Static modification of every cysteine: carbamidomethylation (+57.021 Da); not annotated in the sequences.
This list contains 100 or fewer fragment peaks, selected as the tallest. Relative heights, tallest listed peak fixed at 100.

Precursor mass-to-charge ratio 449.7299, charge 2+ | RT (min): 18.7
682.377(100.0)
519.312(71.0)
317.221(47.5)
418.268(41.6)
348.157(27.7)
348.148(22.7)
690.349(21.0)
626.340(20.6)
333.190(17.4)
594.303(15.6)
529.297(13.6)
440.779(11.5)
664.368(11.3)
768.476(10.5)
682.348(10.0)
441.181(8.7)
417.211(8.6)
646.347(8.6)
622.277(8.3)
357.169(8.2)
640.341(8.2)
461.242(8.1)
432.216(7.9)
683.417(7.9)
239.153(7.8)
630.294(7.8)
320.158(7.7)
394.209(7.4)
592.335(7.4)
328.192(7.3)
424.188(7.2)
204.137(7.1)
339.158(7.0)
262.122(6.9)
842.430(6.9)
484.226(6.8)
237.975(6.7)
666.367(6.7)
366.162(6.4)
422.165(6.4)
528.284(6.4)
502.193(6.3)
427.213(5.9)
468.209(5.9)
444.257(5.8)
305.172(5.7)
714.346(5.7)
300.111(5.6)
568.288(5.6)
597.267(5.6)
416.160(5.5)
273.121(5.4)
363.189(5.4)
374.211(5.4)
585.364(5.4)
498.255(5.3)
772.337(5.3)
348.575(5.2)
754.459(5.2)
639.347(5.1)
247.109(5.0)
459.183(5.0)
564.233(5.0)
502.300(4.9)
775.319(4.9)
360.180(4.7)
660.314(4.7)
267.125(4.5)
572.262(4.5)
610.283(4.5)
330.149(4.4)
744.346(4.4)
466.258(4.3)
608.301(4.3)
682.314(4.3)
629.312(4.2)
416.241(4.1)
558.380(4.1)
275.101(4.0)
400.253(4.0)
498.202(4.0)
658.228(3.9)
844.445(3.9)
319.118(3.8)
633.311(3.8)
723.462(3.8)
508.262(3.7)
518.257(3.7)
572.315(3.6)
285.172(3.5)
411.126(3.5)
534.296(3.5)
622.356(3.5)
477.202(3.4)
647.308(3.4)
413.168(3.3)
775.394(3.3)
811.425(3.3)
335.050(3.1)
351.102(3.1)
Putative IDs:
* SEYTTIGK, probability 0.99
Elemental formula: C39H63N9O15
Calculated monoisotopic mass: 897.4444 Da
Organism: Caulobacter vibrioides
Observed mass: 897.445 Da
Peptide ends: one end was not made by the enzyme
Order taken from the database: G7-K8
Matched peaks: y2 at 204.137 | y3 at 317.221 | y4-H2O at 400.253 | y4 at 418.268 | y5-NH3 at 502.300 | y5 at 519.312 | b5-H2O at 564.233 | y6-H2O at 664.368 | y6 at 682.377 | y7 at 811.425

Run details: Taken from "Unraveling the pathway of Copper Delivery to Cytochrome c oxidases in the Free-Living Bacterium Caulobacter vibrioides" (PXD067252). Organism of origin: Caulobacter vibrioides NA1000. Conditions of this sample: strain: NA1000; material: whole cells. The peptides come from proteins digested with trypsin. The data come from timsTOF Pro.